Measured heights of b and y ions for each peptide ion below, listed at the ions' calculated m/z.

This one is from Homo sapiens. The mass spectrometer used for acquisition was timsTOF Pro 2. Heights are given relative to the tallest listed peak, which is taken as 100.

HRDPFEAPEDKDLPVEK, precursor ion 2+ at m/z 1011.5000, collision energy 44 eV
472.2766 / 100 y4; 585.3607 / 84 y5; 782.3580 / 85 b6; 828.4825 / 33 y7; 1194.5175 / 46 b10

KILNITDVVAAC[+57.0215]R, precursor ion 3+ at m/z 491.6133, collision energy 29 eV
335.1496 / 45 y2; 338.1840 / 77 y6²⁺; 406.1867 / 18 y3; 477.2238 / 57 y4; 576.2922 / 100 y5; 582.3973 / 51 b5; 790.3876 / 68 y7; 798.4720 / 45 b7; 897.5404 / 49 b8

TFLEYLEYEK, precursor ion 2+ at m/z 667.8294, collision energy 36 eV
249.1234 / 66 b2; 362.2074 / 58 b3; 439.2187 / 55 y3; 491.2500 / 64 b4; 568.2613 / 49 y4; 681.3454 / 58 y5; 767.3974 / 39 b6; 844.4087 / 100 y6; 896.4400 / 43 b7; 973.4513 / 52 y7
1086.5354 / 67 y8

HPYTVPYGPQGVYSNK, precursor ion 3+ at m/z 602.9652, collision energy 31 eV
446.7298 / 54 y8²⁺; 499.2299 / 77 b4; 511.2511 / 100 y4; 598.2984 / 48 b5; 605.2986 / 83 y11²⁺; 795.3995 / 47 y7; 915.4359 / 54 b8

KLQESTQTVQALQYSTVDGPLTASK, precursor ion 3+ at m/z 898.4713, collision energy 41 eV
242.1863 / 42 b2; 305.1819 / 68 y3; 370.2449 / 63 b3; 406.2296 / 51 y4; 458.7404 / 67 b8²⁺; 499.2875 / 60 b4; 508.2746 / 59 b9²⁺; 572.3038 / 79 b10²⁺; 607.8224 / 74 b11²⁺; 616.3665 / 42 y6
664.3644 / 100 b12²⁺; 673.3879 / 91 y7; 683.8461 / 83 y13²⁺; 687.3672 / 47 b6; 740.3881 / 84 y14²⁺; 788.4149 / 48 y8; 809.9254 / 58 b14²⁺; 815.4258 / 44 b7; 853.4414 / 58 b15²⁺; 887.4833 / 38 y9
889.4702 / 24 y17²⁺; 903.9653 / 77 b16²⁺; 916.4734 / 30 b8; 953.4995 / 38 b17²⁺; 988.5309 / 54 y10; 1015.5419 / 40 b9; 1039.5237 / 49 b19²⁺; 1075.5630 / 55 y11; 1143.6005 / 31 b10; 1214.6376 / 92 b11
1238.6263 / 58 y12; 1327.7216 / 67 b12; 1366.6849 / 41 y13

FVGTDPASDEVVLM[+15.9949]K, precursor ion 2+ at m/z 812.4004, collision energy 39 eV
405.2133 / 77 b4; 407.2323 / 80 y3; 506.3007 / 60 y4; 520.2402 / 100 b5; 605.3691 / 46 y5; 688.3301 / 39 b7; 734.4117 / 40 y6; 849.4387 / 16 y7; 1104.5605 / 39 y10; 1118.5000 / 36 b11
1217.5685 / 58 b12; 1219.5875 / 48 y11; 1377.6566 / 48 y13

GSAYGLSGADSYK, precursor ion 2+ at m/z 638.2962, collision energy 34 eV
310.1761 / 39 y2; 379.1612 / 47 b4; 436.1827 / 28 b5; 549.2667 / 92 b6; 583.2722 / 40 y5; 636.2988 / 47 b7; 640.2937 / 28 y6; 727.3257 / 100 y7; 840.4098 / 30 y8; 897.4312 / 99 y9
1060.4945 / 21 y10